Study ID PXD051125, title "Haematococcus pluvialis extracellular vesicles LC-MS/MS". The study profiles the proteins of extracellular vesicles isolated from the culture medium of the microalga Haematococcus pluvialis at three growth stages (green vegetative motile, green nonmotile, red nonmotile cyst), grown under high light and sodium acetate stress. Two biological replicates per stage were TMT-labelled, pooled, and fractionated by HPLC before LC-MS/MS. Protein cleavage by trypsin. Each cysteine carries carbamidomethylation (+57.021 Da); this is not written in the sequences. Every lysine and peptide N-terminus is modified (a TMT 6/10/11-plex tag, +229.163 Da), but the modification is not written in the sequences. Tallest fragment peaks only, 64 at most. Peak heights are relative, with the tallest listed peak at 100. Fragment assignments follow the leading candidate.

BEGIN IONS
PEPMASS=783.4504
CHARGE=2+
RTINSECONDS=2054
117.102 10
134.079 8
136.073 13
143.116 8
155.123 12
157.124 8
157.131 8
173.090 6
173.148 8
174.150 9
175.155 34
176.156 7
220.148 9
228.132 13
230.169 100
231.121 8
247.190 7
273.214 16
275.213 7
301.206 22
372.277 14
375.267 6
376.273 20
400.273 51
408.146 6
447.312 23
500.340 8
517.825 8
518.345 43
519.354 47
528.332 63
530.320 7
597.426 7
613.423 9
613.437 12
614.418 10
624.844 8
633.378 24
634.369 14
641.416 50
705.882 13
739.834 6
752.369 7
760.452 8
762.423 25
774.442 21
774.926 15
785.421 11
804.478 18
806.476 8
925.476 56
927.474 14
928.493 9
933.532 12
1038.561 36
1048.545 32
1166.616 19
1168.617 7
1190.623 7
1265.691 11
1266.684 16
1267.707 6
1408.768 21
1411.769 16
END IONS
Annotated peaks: y1 376.273, y2 447.312, y3 518.345, y4 633.378, y5 762.423, y6 925.476, y7 1038.561, y8 1166.616, y9 1265.691, b1 301.206, b2 400.273, b3 528.332, b4 641.416, b5 804.478, b6 933.532, b7 1048.545, b9 1190.623, y9-NH3^2 624.844, a1 273.214, a2 372.277, a3 500.340, a4 613.423, prec-H2O^2 774.442, prec-NH3^2 774.926, internal VQ 228.132, cleaved tag 230.169, y9 isotope 1266.684
What it could be:
- AVQIYEDAAK (secure)
Calculated mass: 1564.8867 Da; Error: -0.3 ppm; Explained intensity: 64%; Protein match: Alpha-soluble NSF attachment protein (HaLaN_16766, A0A699ZJL2)